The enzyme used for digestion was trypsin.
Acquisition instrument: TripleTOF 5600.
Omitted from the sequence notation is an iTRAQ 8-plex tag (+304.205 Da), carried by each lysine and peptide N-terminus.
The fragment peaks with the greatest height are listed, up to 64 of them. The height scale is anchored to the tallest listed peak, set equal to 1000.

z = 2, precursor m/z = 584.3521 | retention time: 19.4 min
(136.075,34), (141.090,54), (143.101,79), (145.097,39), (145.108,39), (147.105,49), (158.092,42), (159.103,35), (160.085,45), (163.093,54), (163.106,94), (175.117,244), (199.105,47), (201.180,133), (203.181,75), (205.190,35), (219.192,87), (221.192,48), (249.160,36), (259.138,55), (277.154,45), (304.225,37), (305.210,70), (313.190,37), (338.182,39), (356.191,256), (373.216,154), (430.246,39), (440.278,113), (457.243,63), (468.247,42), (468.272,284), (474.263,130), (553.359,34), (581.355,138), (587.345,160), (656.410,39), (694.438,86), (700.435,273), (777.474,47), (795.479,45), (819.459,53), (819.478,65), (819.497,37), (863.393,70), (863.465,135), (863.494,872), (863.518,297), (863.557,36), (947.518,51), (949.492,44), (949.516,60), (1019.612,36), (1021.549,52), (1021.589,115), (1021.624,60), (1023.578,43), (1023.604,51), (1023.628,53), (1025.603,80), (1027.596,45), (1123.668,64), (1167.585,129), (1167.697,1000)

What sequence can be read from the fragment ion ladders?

The precursor at m/z 584.3521, charge 2+, has a neutral mass of 1166.690 Da.

y series, C-terminal end first, starting from the mass of water plus a proton (19.018):
y1 175.117: +156.099 = R
y3 373.216: +198.099 = a gap that may be P + T (this step gives no order)
y4 474.263: +101.047 = T
y5 587.345: +113.082 = L/I
y6 700.435: +113.090 = L/I
Mass difference, last y ion to MH+: 467.26 = Y with the terminal +304.21

Take a proton (1.007) as the start and read the b series from the N-terminus:
b1 468.272: +467.265 = Y with the terminal +304.21
b2 581.355: +113.083 = L/I
b3 694.438: +113.083 = L/I
b4 795.479: +101.041 = T
From the final b ion to the full peptide (MH+, water subtracted): 354.21 = a gap, not read here

Combined: YLLT{198.099}R. These steps give only the mass of each gap. L stands for leucine or isoleucine, which have the same mass.

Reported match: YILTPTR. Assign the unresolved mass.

198.099 Da is PT, whose residues add up to 198.100.
The peptide's calculated mass is 1166.697 Da.

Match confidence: confident
Peak annotations: 175.117: y1 | 373.216: y3 | 474.263: y4 | 587.345: y5 | 700.435: y6 | 468.272: b1 | 581.355: b2 | 694.438: b3 | 795.479: b4 | 158.092: y1-NH3 | 259.138: y2-NH3 | 356.191: y3-NH3 | 777.474: b4-H2O | 440.278: a1 | 553.359: a2 | 1167.697: precursor | 136.075: imm Y | 305.210: intact tag